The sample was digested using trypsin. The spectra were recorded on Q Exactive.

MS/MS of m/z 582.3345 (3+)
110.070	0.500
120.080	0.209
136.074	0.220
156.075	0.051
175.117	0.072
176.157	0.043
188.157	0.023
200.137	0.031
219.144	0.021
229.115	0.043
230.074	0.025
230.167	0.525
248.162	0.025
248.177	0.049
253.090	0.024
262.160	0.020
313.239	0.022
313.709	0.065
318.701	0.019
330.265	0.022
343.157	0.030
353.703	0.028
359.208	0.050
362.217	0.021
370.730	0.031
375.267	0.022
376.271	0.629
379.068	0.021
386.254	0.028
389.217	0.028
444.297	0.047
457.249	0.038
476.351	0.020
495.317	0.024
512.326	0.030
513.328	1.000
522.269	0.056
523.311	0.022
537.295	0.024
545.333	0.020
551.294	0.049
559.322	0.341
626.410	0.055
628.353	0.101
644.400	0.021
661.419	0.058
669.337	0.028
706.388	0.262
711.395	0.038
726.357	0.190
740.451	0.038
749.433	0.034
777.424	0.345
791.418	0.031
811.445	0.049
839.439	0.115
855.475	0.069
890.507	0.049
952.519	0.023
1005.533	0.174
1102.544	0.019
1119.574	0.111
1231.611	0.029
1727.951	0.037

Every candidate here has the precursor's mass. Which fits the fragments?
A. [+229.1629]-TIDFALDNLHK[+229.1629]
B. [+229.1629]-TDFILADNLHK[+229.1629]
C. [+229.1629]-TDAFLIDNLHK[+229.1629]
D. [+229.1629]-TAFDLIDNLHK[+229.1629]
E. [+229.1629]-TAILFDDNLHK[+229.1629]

Selected: A, [+229.1629]-TIDFALDNLHK[+229.1629]. Ion types: b and y; matched: 14 for A, 11 for B, 11 for C, 11 for D and 10 for E.

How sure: 99%
Ions assigned: 110.07 (imm(H)), 120.08 (imm(F)), 229.12 (int. ID), 230.07 (int. DN), 230.17 (tag ion), 313.71 (y3 2+), 343.16 (int. LDN), 362.22 (y4-NH3 2+), 370.73 (y4 2+), 376.27 (y1), 444.30 (b2), 495.32 (y2-H2O), 513.33 (y2), 559.32 (b3), 626.41 (y3), 706.39 (b4), 740.45 (y4), 749.43 (a5), 777.42 (b5), 855.48 (y5), 890.51 (b6), 1005.53 (b7), 1102.54 (b8-NH3), 1119.57 (b8)